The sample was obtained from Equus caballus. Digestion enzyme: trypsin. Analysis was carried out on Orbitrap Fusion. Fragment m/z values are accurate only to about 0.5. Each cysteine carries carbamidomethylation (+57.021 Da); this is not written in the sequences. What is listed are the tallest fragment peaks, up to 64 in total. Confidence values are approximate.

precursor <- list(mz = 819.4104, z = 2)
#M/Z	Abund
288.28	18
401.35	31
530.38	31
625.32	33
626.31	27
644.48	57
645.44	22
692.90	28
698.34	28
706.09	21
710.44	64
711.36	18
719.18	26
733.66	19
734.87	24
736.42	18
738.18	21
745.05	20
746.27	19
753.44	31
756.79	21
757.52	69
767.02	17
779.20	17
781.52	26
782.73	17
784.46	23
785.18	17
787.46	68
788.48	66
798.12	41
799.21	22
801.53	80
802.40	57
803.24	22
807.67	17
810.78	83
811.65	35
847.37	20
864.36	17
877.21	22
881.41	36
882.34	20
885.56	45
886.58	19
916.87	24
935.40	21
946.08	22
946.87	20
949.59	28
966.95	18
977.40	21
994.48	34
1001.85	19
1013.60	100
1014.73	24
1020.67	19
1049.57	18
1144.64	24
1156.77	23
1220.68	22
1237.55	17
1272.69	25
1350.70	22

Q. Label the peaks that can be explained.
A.
* 288.28 = y2
* 401.35 = y3
* 530.38 = y4
* 625.32 = b5
* 644.48 = y5
* 645.44 = y5 isotope
* 710.44 = y11++
* 736.42 = b6-NH3
* 753.44 = b6
* 757.52 = y6
* 810.78 = precursor-H2O++
* 864.36 = b7-NH3
* 881.41 = b7
* 882.34 = b7 isotope
* 885.56 = y7
* 886.58 = y7 isotope
* 977.40 = b8-NH3
* 994.48 = b8
* 1013.60 = y8
* 1014.73 = y8 isotope
* 1144.64 = y9
* 1237.55 = b10
* 1272.69 = y10
* 1350.70 = b11

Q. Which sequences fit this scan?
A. FAM(+15.99)QMQQLNEILR
Probability correct: 98%

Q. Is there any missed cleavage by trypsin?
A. No site was missed.

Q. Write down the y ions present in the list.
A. y2, y3, y4, y5, y6, y7, y8, y9, y10 and y11.